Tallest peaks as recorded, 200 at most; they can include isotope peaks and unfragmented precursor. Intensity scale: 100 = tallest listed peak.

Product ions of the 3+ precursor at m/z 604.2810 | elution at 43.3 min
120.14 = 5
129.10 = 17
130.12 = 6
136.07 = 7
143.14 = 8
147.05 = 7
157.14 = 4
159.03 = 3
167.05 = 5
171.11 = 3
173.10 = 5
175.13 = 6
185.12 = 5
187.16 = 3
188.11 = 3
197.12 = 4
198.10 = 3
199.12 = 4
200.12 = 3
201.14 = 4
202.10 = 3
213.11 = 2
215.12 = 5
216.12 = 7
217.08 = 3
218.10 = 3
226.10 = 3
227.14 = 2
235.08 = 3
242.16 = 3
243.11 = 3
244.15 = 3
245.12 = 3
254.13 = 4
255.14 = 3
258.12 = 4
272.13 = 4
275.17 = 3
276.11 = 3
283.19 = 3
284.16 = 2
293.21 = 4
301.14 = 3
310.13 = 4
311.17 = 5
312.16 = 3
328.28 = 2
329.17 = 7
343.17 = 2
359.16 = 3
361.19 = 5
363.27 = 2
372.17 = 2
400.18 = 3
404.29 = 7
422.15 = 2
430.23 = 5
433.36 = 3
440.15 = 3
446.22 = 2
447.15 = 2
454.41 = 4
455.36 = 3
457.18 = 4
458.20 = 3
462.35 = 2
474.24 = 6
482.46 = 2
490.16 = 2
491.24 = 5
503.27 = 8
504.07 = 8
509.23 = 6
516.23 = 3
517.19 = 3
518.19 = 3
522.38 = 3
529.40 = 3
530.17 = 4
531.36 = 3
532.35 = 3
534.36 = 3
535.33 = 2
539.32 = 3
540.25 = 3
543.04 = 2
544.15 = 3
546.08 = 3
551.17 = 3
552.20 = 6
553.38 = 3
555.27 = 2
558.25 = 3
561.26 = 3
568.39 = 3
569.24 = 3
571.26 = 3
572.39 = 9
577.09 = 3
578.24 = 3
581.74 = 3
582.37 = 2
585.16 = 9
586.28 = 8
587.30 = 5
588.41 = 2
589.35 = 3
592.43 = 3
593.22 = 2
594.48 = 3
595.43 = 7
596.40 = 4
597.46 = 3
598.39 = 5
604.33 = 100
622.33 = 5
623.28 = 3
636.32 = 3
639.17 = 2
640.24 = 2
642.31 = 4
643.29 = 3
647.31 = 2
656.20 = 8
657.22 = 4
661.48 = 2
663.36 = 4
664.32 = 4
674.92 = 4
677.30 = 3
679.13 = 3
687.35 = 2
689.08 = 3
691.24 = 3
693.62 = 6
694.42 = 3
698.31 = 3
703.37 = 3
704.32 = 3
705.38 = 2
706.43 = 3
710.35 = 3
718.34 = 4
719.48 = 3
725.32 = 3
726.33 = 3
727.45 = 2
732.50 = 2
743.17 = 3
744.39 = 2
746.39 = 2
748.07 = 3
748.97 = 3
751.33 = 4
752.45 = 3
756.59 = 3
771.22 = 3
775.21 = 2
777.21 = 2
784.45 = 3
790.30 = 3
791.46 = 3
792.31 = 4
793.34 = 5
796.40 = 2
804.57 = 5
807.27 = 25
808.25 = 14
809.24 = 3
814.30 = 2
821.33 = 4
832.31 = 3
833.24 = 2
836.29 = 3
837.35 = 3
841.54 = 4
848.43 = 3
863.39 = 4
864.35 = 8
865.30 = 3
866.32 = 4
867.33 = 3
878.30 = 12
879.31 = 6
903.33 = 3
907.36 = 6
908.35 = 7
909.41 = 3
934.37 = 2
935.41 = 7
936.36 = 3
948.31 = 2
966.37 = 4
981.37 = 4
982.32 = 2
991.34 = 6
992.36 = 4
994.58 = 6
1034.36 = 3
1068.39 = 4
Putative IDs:
#1 [+57.0215]-HDFQASSDDELSFKK, very low
#2 HD[+57.0215]FQASSDDELSFKK, very low
#3 H[+57.0215]DFQASSDDELSFKK, very low
Fragment annotation for the leading candidate: imm. F 120.14; y1-H2O 129.10; y1 147.05; y2 275.17; b2 310.13; y3 422.15; b3 457.18; y4 509.23; b4 585.16; y5 622.33; b5 656.20; b5 iso1 657.22; b6 743.17; y7 866.32; y7 iso1 867.33; y8 981.37; y8 iso1 982.32; y9 1068.39

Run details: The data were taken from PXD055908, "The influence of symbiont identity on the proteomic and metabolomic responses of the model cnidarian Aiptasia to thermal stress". Species: Exaiptasia diaphana. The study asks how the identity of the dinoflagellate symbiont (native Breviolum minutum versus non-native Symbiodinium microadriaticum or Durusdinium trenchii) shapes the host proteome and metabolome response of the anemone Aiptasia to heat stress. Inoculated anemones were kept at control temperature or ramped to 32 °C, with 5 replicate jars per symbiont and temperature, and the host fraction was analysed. Conditions of this sample: material: host tissue fraction (symbionts removed). The proteins had been digested by trypsin. Spectra were acquired by HCD fragmentation; the instrument was Orbitrap Fusion Lumos. Fragment masses are of low resolution, good to about 0.5 m/z.